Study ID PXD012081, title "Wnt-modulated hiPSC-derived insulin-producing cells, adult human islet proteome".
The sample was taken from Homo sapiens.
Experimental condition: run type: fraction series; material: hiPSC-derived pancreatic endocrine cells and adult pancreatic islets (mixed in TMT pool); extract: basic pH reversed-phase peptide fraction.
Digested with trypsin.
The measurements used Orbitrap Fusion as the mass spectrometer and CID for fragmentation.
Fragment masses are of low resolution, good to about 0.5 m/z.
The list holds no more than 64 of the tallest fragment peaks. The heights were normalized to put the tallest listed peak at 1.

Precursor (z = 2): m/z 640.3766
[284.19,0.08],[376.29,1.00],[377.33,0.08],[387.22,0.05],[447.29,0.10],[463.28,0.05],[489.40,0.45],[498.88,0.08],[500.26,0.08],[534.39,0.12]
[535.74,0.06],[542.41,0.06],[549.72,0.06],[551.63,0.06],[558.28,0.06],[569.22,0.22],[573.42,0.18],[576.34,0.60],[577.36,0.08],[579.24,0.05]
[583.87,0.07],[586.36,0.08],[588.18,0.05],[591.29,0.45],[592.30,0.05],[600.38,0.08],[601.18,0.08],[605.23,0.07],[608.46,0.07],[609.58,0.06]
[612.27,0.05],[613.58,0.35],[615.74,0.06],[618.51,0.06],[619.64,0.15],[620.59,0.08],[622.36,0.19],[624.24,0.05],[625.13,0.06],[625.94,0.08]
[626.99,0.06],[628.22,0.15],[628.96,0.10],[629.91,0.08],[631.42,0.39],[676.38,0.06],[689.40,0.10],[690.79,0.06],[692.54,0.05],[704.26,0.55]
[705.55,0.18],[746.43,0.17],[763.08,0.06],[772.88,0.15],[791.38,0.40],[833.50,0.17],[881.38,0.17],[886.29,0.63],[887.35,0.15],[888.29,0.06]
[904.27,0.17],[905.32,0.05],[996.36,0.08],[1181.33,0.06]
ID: [Acetyl]-AAVYSGISLK[TMT6plex] (prob. 99%)
Chemical formula: C56[13C]4H99N12[15N]O17 | Explained intensity: 57% | Bond coverage: 8 of 9 | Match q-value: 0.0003 | Protein's organism: Homo sapiens | Observed mass: 1278.739 Da | Stretches of unproven order: A2-V3
Matched peaks:
| m/z | ion |
|---|---|
| 376.29 | y_1 |
| 576.34 | y_3 |
| 704.26 | b_7 |
| 591.29 | b_6 |
| 489.40 | y_2 |
| 791.38 | b_8 |
| 631.42 | parent-H2O++ |
| 573.42 | b_6-H2O |
| 904.27 | b_9 |
| 833.50 | y_6 |
| 746.43 | y_5 |
| 534.39 | b_5 |
| 447.29 | b_4 |
| 689.40 | y_4 |
| 377.33 | y_1 isotope |
| 996.36 | y_7 |
| 577.36 | y_3 isotope |
| 498.88 | y_7++ |
| 284.19 | b_3 |
| 583.87 | y_9++ |
| 558.28 | y_3-H2O |
| 676.38 | a_7 |
| 905.32 | b_9 isotope |
| 592.30 | b_6 isotope |